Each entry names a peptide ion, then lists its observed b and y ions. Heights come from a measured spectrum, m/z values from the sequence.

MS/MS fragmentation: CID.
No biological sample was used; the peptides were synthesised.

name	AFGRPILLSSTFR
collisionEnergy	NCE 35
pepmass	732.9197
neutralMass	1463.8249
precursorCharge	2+
          m/z (Th) relative abundance                ion
========================================================
           219.113                 10                b2+
           276.134                 10                b3+
           322.187                 10                y2+
           423.235                 10                y3+
           432.235                210                b4+
           478.290                 20               b9++
           510.267                 30                y4+
           517.306                 30               y9++
           529.288                 10                b5+
           595.356                 20              y10++
           597.299                 90                y5+
           623.867                 30              y11++
           642.372                 40                b6+
           645.864                 20              b12++
           697.401                 30              y12++
           710.383                300                y6+
           755.456                 50                b7+
           823.467                120                y7+
           868.540                110                b8+
           936.551                 30                y8+
           955.572                 60                b9+
          1033.604                999                y9+
          1042.604                 40               b10+
          1143.652                 70               b11+
          1246.727                 20               y11+
          1290.720                100               b12+

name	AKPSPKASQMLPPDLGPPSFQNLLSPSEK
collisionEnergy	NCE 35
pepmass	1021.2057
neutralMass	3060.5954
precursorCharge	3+
          m/z (Th) relative abundance                ion
========================================================
           460.240                 50                y4+
           547.272                 60                y5+
           570.316                 10              b11++
           609.372                 30                b6+
           618.842                 20              b12++
           660.356                 30                y6+
           673.851                 10              y12++
           680.409                 10                b7+
           722.378                220              y13++
           724.882                 30              b14++
           750.888                 50              y14++
           767.441                 20                b8+
           773.440                 30                y7+
           781.424                 80              b15++
           807.430                 30              y15++
           809.935                120              b16++
           858.461                 30              b17++
           887.483                 20                y8+
           906.987                 10              b18++
           913.470                 10              y17++
           950.503                 60              b19++
           961.997                999              y18++
          1139.624                400               b11+
          1145.089                 10              b22++
          1148.088                 10              y21++
          1162.610                 20               y10+
          1201.630                 40              b23++
          1249.642                 30               y11+
          1258.172                140              b24++
          1301.688                120              b25++
          1333.730                 10               b13+
          1339.697                 10              y25++
          1346.695                 30               y12+
          1350.215                 10              b26++
          1431.739                100              y27++
          1443.748                 80               y13+
          1448.757                 20               b14+
          1500.769                 70               y14+
          1561.841                 30               b15+
          1613.853                 30               y15+
          1618.862                 60               b16+
          1825.933                 20               y17+
          1922.986                 20               y18+

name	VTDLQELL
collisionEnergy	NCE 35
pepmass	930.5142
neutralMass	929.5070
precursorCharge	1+
          m/z (Th) relative abundance                ion
========================================================
           316.150                 20                b3+
           429.234                 30                b4+
           502.287                 40                y4+
           557.293                120                b5+
           615.371                 20                y5+
           686.336                300                b6+
           730.398                 20                y6+
           799.420                999                b7+

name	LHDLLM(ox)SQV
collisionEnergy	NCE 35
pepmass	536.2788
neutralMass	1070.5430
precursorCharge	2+
          m/z (Th) relative abundance                ion
========================================================
           246.145                 30                y2+
           251.150                 30                b2+
           333.177                160                y3+
           366.177                 10                b3+
           370.194                 90               b6++
           413.710                100               b7++
           477.739                999               b8++
           479.261                 70                b4+
           480.212                170                y4+
           592.345                250                b5+
           593.296                110                y5+
           739.381                509                b6+
           821.407                 10                y7+
           826.413                 70                b7+
           954.471                 90                b8+

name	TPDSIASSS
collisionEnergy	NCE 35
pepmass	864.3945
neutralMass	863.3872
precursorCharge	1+
          m/z (Th) relative abundance                ion
========================================================
           314.135                 44                b3+
           401.167                100                b4+
           464.235                 44                y5+
           514.251                599                b5+
           551.267                 33                y6+
           585.288                999                b6+
           666.294                 22                y7+
           672.320                588                b7+
           759.352                666                b8+
           763.347                 44                y8+

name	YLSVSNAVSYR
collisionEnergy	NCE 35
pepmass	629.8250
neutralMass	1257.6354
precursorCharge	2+
          m/z (Th) relative abundance                ion
========================================================
           277.155                200                b2+
           338.182                 50                y2+
           364.187                 70                b3+
           425.214                330                y3+
           463.255                 30                b4+
           491.751                 50               y9++
           524.283                160                y4+
           548.293                 40              y10++
           550.287                 20                b5+
           595.320                 90                y5+
           664.330                 10                b6+
           709.363                150                y6+
           735.367                 40                b7+
           796.395                529                y7+
           834.436                 60                b8+
           895.463                160                y8+
           921.468                 20                b9+
           982.495                999                y9+
          1084.531                 10               b10+
          1095.579                 10               y10+

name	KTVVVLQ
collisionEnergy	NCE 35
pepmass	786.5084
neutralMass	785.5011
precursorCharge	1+
          m/z (Th) relative abundance                ion
========================================================
           260.160                 20                y2+
           329.218                 30                b3+
           359.229                 10                y3+
           428.287                120                b4+
           458.297                 30                y4+
           527.355                440                b5+
           557.366                 20                y5+
           640.439                999                b6+
           658.413                 40                y6+

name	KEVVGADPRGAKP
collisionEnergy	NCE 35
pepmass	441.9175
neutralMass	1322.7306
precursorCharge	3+
          m/z (Th) relative abundance                ion
========================================================
           313.193                999               y6++
           598.325                 40              y12++
           604.841                 40              b12++
           699.367                360                b7+

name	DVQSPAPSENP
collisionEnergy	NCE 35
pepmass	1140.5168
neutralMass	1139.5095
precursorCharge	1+
          m/z (Th) relative abundance                ion
========================================================
           543.241                410                y5+
           598.283                 50                b6+
           614.278                 20                y6+
           711.331                370                y7+
           782.368                 30                b8+
           798.363                260                y8+
           911.411                280                b9+
           926.421                 90                y9+
          1025.453                999               b10+

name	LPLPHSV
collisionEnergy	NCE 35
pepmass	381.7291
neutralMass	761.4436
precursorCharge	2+
          m/z (Th) relative abundance                ion
========================================================
           205.118                 50                y2+
           211.144                150                b2+
           276.661                100               y5++
           279.674                 10               b5++
           323.190                 80               b6++
           324.228                 90                b3+
           325.187                999               y6++
           342.177                 40                y3+
           421.281                 50                b4+
           439.230                200                y4+
           552.314                240                y5+
           558.340                 60                b5+
           649.367                200                y6+

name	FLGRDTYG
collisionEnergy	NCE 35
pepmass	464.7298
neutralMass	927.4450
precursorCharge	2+
          m/z (Th) relative abundance                ion
========================================================
           239.103                 70                y2+
           261.160                230                b2+
           340.150                 20                y3+
           391.196                 50               y7++
           427.214                250               b7++
           455.177                210                y4+
           474.282                 30                b4+
           589.309                 40                b5+
           611.278                 10                y5+
           668.300                999                y6+
           690.357                140                b6+
           781.384                 60                y7+
           853.420                 10                b7+